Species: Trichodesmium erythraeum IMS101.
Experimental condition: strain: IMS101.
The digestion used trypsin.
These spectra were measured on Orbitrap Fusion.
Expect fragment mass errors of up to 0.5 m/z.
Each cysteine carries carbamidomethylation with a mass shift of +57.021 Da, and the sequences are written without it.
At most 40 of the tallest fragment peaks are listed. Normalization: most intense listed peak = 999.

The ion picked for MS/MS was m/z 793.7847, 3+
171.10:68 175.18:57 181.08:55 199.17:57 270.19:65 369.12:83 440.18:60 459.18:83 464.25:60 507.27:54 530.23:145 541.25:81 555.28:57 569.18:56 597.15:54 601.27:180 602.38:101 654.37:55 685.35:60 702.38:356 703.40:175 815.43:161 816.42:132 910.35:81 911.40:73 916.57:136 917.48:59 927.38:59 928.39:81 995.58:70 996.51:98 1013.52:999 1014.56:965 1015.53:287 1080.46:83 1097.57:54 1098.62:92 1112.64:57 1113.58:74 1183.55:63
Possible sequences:
1) WTVINALELGVAVPTITAAVNAR (high)
Theoretical neutral mass: 2378.3322 Da | Mass error: +0.0 ppm | Intensity explained: 58% | Bond coverage: 12 of 22 | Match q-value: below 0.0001 | Species: Trichodesmium erythraeum | Order taken from the database: W1-E8, L9-G10, P14-T15, N21-A22
Labelled peaks: y1+ = 175.18; y3++ = 181.08; b2-H2O+ = 270.19; b3-H2O+ = 369.12; y4+ = 459.18; b8++ = 464.25; y10++ = 507.27; y5+ = 530.23; b5-NH3+ = 597.15; y6+ = 601.27; y7+ = 702.38; y7+ M+1 = 703.40; y8+ = 815.43; b8-NH3+ = 910.35; y9+ or b18-H2O++ = 916.57; b8+ = 927.38; y10-H2O+ = 995.58; y10-NH3+ = 996.51; y10+ = 1013.52; b10-NH3+ = 1080.46; b10+ = 1097.57; y11+ = 1112.64; y12+ = 1183.55